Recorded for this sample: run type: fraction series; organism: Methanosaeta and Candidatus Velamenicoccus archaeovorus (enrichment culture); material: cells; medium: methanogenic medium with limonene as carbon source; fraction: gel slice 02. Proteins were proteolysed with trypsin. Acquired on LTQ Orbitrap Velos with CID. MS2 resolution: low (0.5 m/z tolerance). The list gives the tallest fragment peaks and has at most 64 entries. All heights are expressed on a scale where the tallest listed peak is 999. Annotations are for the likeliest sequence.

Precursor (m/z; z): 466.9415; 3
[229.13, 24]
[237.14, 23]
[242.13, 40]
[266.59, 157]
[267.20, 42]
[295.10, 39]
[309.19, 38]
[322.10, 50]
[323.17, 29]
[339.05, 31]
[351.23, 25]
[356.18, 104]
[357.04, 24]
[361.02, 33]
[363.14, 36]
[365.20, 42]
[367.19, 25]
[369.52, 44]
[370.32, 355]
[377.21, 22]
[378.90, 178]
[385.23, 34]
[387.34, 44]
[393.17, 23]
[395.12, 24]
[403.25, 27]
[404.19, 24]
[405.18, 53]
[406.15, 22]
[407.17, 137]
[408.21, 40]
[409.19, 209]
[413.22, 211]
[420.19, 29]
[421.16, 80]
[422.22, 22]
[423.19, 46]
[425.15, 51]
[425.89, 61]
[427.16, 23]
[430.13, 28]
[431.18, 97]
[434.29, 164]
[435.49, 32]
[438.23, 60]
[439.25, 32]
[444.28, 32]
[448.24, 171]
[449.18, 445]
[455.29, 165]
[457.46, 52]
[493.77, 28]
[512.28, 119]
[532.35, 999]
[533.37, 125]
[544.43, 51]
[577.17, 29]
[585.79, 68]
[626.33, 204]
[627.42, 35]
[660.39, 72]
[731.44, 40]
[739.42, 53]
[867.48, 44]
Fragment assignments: 322.10 (y2), 532.35 (y4), 266.59 (y4^2), 660.39 (y5), 387.34 (y6^2), 444.28 (y7^2), 493.77 (y8^2), 229.13 (b2), 413.22 (b4), 512.28 (b5), 626.33 (b6), 739.42 (b7), 370.32 (b7^2), 867.48 (b8), 434.29 (b8^2), 378.90 (y6-NH3^2), 533.37 (y4 isotope), 627.42 (b6 isotope)
Peptide: VEAIVNLQPIFR
Conf.: 99%
Modified residues: none
Calculated mass: 1397.8031 Da
Share of listed intensity explained: 51%
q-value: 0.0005
Observed mass: 1397.803 Da
Order not fixed by the main ion series: V1-E2, A3-I4, P9-I10, F11-R12